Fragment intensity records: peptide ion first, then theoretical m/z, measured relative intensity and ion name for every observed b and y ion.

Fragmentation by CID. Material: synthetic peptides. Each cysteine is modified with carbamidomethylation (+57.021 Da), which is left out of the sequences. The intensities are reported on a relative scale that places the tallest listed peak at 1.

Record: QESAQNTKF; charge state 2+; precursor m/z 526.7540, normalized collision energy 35
166.086  0.139 y1+
255.140  0.009 y4++
258.108  0.048 b2+
294.181  0.107 y2+
345.140  0.046 b3+
395.229  0.129 y3+
398.203  0.123 y7++
444.215  0.377 b8++
462.725  0.051 y8++
509.272  1.000 y4+
544.236  0.051 b5+
637.330  0.120 y5+
658.279  0.012 b6+
708.367  0.104 y6+
759.327  0.101 b7+
795.400  0.129 y7+
887.422  0.055 b8+
924.442  0.029 y8+

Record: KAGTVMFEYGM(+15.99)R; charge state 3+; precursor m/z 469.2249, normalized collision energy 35
175.119  0.060 y1+
190.092  0.008 y3++
200.139  0.029 b2+
229.142  0.042 b5++
257.161  0.018 b3+
271.623  0.497 y4++
294.662  0.096 b6++
322.154  0.086 y2+
336.145  0.132 y5++
358.208  0.083 b4+
368.197  0.236 b7++
379.176  0.845 y3+
409.679  0.584 y6++
432.718  0.835 b8++
457.277  0.829 b5+
475.199  0.029 y7++
514.250  0.487 b9++
524.733  0.056 y8++
542.239  1.000 y4+
575.257  0.049 y9++
588.317  0.570 b6+
603.768  0.047 y10++
616.278  0.103 b11++
639.286  0.088 y11++
671.282  0.347 y5+
735.386  0.168 b7+
818.350  0.131 y6+
864.428  0.256 b8+
949.391  0.005 y7+
1027.492  0.011 b9+

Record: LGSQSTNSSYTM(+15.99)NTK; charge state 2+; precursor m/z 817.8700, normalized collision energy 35
248.160  0.025 y2+
258.145  0.020 b3+
362.203  0.127 y3+
386.203  0.131 b4+
473.235  0.085 b5+
474.211  0.010 y8++
509.239  0.283 y4+
531.232  0.013 y9++
574.283  0.049 b6+
581.756  0.008 y10++
610.286  0.836 y5+
625.272  0.039 y11++
688.326  0.179 b7+
689.301  0.174 y12++
732.817  0.272 y13++
761.328  0.123 y14++
773.350  0.655 y6+
775.358  0.147 b8+
860.382  0.828 y7+
862.390  0.062 b9+
947.414  1.000 y8+
1025.453  0.144 b10+
1061.457  0.862 y9+
1126.501  0.060 b11+
1162.505  0.796 y10+
1249.536  0.995 y11+
1273.536  0.080 b12+
1377.595  0.018 y12+
1387.579  0.073 b13+
1464.627  0.006 y13+
1488.627  0.090 b14+
1521.649  0.011 y14+

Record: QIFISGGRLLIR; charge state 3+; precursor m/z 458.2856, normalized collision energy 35
175.119  0.007 y1+
201.147  0.010 y3++
242.150  0.031 b2+
288.203  0.018 y2+
364.250  0.015 y6++
389.218  0.012 b3+
392.761  0.206 y7++
401.287  0.015 y3+
430.243  0.040 b8++
436.277  1.000 y8++
492.819  0.249 y9++
502.302  0.004 b4+
514.371  0.009 y4+
543.327  0.003 b10++
566.353  0.407 y10++
599.869  0.004 b11++
622.896  0.011 y11++
646.356  0.005 b6+
670.472  0.002 y5+
703.377  0.005 b7+
727.494  0.005 y6+
784.515  0.002 y7+

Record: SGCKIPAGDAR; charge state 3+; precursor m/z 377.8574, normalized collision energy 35
123.582  0.001 y2++
145.061  0.077 b2+
175.119  0.018 y1+
181.095  0.005 y3++
209.606  0.020 y4++
217.097  0.005 b4++
245.124  0.002 y5++
246.156  0.227 y2+
273.639  0.121 b5++
293.651  1.000 y6++
305.091  0.032 b3+
322.165  0.150 b6++
350.193  0.026 y7++
357.684  0.292 b7++
361.183  0.037 y3+
386.195  0.022 b8++
414.240  0.092 y8++
418.204  0.365 y4+
433.186  0.102 b4+
443.708  0.052 b9++
479.227  0.006 b10++
489.242  0.165 y5+
494.256  0.396 y9++
522.766  0.091 y10++
546.270  0.418 b5+
586.294  0.291 y6+
643.323  0.001 b6+
699.378  0.005 y7+
714.360  0.012 b7+
771.382  0.003 b8+

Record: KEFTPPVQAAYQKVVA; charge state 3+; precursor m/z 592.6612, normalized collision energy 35
189.123  0.046 y2+
258.145  0.001 b2+
288.192  0.004 y3+
302.160  0.001 b5++
350.687  0.006 b6++
354.208  0.008 y6++
389.727  0.005 y7++
400.221  0.006 b7++
405.213  0.002 b3+
416.287  0.020 y4+
425.245  0.014 y8++
464.250  0.040 b8++
489.274  0.020 y9++
499.769  0.059 b9++
506.261  0.038 b4+
535.287  0.091 b10++
538.809  0.004 y10++
544.345  0.035 y5+
587.335  0.001 y11++
603.314  0.003 b5+
616.819  0.040 b11++
635.861  0.028 y12++
680.848  0.039 b12++
686.385  0.002 y13++
700.366  0.001 b6+
707.409  0.095 y6+
744.896  0.176 b13++
778.446  0.022 y7+
794.430  1.000 b14++
799.435  0.021 b7+
824.441  0.008 y15++
843.964  0.514 b15++
849.483  0.025 y8+
927.493  0.009 b8+
977.541  0.003 y9+
998.531  0.004 b9+
1069.568  0.005 b10+
1360.690  0.001 b12+

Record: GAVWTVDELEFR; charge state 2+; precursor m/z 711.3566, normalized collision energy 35
228.134  0.050 b3+
322.187  0.319 y2+
414.214  0.207 b4+
451.230  0.466 y3+
454.230  0.007 y7++
515.261  0.224 b5+
564.314  0.239 y4+
597.793  0.663 y9++
614.330  0.345 b6+
647.327  0.302 y10++
682.846  0.043 y11++
693.357  0.400 y5+
729.357  0.057 b7+
808.384  1.000 y6+
858.399  0.112 b8+
907.452  0.675 y7+
971.483  0.281 b9+
1008.500  0.894 y8+
1100.526  0.241 b10+
1194.579  0.374 y9+
1247.594  0.089 b11+
1293.647  0.012 y10+

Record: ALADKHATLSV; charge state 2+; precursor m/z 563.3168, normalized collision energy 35
185.128  0.230 b2+
205.118  0.219 y2+
250.147  0.001 b5++
256.166  0.073 b3+
314.177  0.001 y6++
318.202  0.079 y3+
354.195  0.017 b7++
371.193  0.122 b4+
378.224  0.071 y7++
404.719  0.163 b8++
419.250  0.062 y4+
435.738  0.086 y8++
461.261  0.585 b9++
471.256  1.000 y9++
499.287  0.039 b5+
504.777  0.781 b10++
527.798  0.237 y10++
627.346  0.115 y6+
636.346  0.038 b6+
707.383  0.317 b7+
755.441  0.210 y7+
808.431  0.310 b8+
870.468  0.178 y8+
921.515  0.363 b9+
941.505  0.485 y9+
1008.547  0.021 b10+
1054.589  0.002 y10+

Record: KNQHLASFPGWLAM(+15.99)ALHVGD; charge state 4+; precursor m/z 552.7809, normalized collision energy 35
170.092  0.002 b4+++
186.106  0.002 b3++
191.066  0.041 y2+
214.100  0.001 y4++
231.466  0.003 b6+++
243.145  0.006 b2+
260.477  0.002 b7+++
290.135  0.127 y3+
306.161  0.025 y6++
311.177  0.015 b5++
371.204  0.016 b3+
379.679  0.085 y7++
390.212  0.010 b7++
415.197  0.240 y8++
427.194  0.459 y4+
463.746  0.034 b8++
471.739  0.117 y9++
484.258  0.006 b13+++
508.263  0.045 b4+
512.272  0.042 b9++
533.270  0.356 b14+++
540.278  0.292 y5+
540.783  0.292 b10++
556.949  0.114 b15+++
564.779  0.007 y10++
593.290  0.014 y11++
594.643  0.443 b16+++
611.315  0.125 y6+
613.307  0.010 y17+++
621.347  0.016 b5+
633.823  0.780 b11++
673.352  0.382 b18+++
690.365  0.464 b12++
692.360  1.000 b19+++
692.384  1.000 b6+
715.350  0.059 y13++
725.883  0.191 b13++
758.350  0.286 y7+
779.416  0.014 b7+
794.385  0.005 y15++
799.401  0.140 b14++
829.387  0.285 y8+
834.919  0.295 b15++
850.927  0.001 y16++
919.456  0.003 y17++
926.484  0.014 b8+
942.471  0.032 y9+
959.991  0.007 b17++
1009.525  0.002 b18++
1282.625  0.001 y12+

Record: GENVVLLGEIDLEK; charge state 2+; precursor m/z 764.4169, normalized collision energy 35
276.155  0.009 y2+
301.114  0.018 b3+
389.239  0.034 y3+
400.183  0.080 b4+
458.753  0.002 y8++
499.251  0.108 b5+
504.266  0.159 y4+
515.295  0.001 y9++
612.335  0.156 b6+
617.350  0.081 y5+
671.385  0.011 y12++
725.419  0.564 b7+
746.393  0.174 y6+
782.441  0.066 b8+
803.415  1.000 y7+
911.483  0.058 b9+
916.499  0.325 y8+
1024.567  0.145 b10+
1029.583  0.410 y9+
1128.651  0.263 y10+
1139.594  0.050 b11+
1227.719  0.015 y11+
1252.678  0.036 b12+
1341.762  0.006 y12+
1381.721  0.079 b13+